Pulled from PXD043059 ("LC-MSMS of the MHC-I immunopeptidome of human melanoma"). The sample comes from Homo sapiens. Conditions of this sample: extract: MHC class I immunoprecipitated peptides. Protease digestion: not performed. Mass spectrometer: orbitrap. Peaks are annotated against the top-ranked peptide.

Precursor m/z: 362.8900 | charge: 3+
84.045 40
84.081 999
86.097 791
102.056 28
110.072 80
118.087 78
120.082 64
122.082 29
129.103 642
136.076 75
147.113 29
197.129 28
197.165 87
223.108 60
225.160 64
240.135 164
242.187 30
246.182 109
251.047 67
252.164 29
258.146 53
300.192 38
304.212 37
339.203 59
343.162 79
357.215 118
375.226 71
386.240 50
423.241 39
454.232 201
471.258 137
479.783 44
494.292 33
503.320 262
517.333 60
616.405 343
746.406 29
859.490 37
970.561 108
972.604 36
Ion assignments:
mz,ion
118.087,y1
246.182,y2
375.226,y3
503.320,y4
252.164,y4 2+
616.405,y5
423.241,y7 2+
479.783,y8 2+
242.187,b2
471.258,b4
300.192,y5-NH3 2+
225.160,b2-NH3
339.203,b3-NH3
454.232,b4-NH3
357.215,precursor-NH3 3+
240.135,internal-KE-H2O
258.146,internal-KE
343.162,internal-LND
386.240,internal-KEK
84.045,E-H2O immonium
84.081,K-NH3 immonium
86.097,L/I immonium
102.056,E immonium
Putative peptide: KLNDIKEKV (firm)
Mods: none; Elemental formula: C48H87N13O15; Monoisotopic mass: 1085.6445 Da; Mass error: +3.4 ppm; Backbone bonds with an ion: 7 of 8; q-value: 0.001; Source protein: DNA repair protein RAD50 (RAD50, Q92878); Position in protein: 943-951; Species: Homo sapiens; Neutral mass: 1085.648 Da